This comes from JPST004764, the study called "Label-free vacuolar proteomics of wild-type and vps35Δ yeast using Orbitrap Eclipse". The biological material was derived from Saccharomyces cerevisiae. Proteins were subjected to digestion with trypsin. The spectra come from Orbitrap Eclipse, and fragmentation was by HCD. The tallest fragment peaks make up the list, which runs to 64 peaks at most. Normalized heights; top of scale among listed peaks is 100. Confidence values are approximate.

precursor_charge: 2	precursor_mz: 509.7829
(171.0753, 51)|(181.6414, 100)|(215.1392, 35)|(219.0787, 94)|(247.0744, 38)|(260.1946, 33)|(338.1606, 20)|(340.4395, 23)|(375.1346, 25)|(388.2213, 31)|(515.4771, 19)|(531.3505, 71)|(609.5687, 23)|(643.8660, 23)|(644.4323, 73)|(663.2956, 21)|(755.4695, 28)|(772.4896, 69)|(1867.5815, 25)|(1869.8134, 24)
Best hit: DMQISAILK
Confidence: near certain, 99%
Mods: none
Chemical formula: C44H79N11O14S
Calculated mass: 1017.5529 Da
Mass error: -1.6 ppm
Bond coverage: 4 of 8
Organism: Saccharomyces cerevisiae
Observed mass: 1017.551 Da
Residues the ladder does not order: D1-M2, S5-I7, L8-K9
Fragment assignments: 219.0787 a2+, 644.4323 y6+, 531.3505 y5+, 772.4896 y7+, 247.0744 b2+, 260.1946 y2+, 755.4695 y7-NH3+, 375.1346 b3+